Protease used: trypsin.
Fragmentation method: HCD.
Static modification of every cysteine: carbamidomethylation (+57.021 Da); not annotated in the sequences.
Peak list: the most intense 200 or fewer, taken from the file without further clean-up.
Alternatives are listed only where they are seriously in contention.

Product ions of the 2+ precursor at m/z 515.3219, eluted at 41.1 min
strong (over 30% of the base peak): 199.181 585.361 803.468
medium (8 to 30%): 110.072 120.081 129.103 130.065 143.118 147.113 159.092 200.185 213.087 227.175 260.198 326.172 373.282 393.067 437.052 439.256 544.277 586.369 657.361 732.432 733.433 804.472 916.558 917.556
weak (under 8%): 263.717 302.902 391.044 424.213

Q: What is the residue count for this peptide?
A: The peptide is 9 residues long.

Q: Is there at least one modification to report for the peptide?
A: No modifications to list.

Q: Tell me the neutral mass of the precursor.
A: The expression (m/z − 1.00728) × 2 evaluates to 1028.629 Da.

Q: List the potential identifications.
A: LLAFPDLLK
Conf.: secure
Lower-ranked matches: nothing close

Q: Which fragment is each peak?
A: 120.08 -> immonium F, 129.10 -> y1-H2O, 147.11 -> y1, 199.18 -> a2, 200.19 -> a2 13C, 213.09 -> int PD, 227.18 -> b2, 260.20 -> y2, 326.17 -> int PDL, 373.28 -> y3, 439.26 -> int PDLL, 585.36 -> y5, 586.37 -> y5 13C, 657.36 -> b6, 732.43 -> y6, 733.43 -> y6 13C, 803.47 -> y7, 804.47 -> y7 13C, 916.56 -> y8, 917.56 -> y8 13C

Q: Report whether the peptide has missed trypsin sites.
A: None present.

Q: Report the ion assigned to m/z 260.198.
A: m/z 260.198 corresponds to y2, i.e. the last 2 residues (LK), charge 1+.

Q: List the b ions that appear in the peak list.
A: b2 and b6.

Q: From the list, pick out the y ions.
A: y1, y2, y3, y5, y6, y7 and y8.